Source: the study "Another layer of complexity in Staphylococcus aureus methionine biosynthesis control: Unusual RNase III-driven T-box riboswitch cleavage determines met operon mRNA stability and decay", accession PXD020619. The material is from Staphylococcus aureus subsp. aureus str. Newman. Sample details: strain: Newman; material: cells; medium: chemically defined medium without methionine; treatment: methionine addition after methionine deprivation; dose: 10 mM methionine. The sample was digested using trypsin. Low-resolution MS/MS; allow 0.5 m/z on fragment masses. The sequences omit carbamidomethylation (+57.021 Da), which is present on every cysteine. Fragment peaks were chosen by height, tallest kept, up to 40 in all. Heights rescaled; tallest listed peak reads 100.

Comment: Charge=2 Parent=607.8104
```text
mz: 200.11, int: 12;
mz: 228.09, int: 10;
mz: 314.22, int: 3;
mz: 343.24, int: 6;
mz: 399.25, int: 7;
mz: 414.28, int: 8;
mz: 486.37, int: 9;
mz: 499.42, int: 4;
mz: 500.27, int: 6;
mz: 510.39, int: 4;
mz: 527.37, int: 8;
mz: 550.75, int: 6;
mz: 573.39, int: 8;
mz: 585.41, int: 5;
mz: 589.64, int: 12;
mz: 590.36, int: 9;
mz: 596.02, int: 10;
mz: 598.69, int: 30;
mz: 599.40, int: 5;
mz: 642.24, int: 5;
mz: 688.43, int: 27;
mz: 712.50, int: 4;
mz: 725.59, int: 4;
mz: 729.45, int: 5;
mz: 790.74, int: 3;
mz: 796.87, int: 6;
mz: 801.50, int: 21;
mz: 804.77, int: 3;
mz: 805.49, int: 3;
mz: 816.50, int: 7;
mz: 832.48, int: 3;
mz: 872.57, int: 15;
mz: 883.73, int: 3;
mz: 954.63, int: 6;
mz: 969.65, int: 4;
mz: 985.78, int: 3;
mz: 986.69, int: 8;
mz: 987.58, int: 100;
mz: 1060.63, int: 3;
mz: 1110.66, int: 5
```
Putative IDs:
- NIDALDSSPFK(+8.01), secure
Modified residues: a heavy SILAC label on K11 | Error: -0.6 ppm | Explained intensity: 74% | Backbone bonds with an ion: 8 of 10 | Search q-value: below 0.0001 | Protein's organism: Staphylococcus aureus
Fragment ions: 987.58 is y9, 598.69 is precursor-H2O++, 688.43 is y6, 801.50 is y7, 872.57 is y8, 200.11 is a2, 228.09 is b2, 486.37 is y4, 527.37 is b5, 573.39 is y5, 414.28 is b4, 399.25 is y3, 816.50 is b8, 343.24 is b3, 642.24 is b6, 729.45 is b7, 712.50 is b7-NH3, 969.65 is y9-H2O, 510.39 is b5-NH3, 499.42 is a5, 1060.63 is b10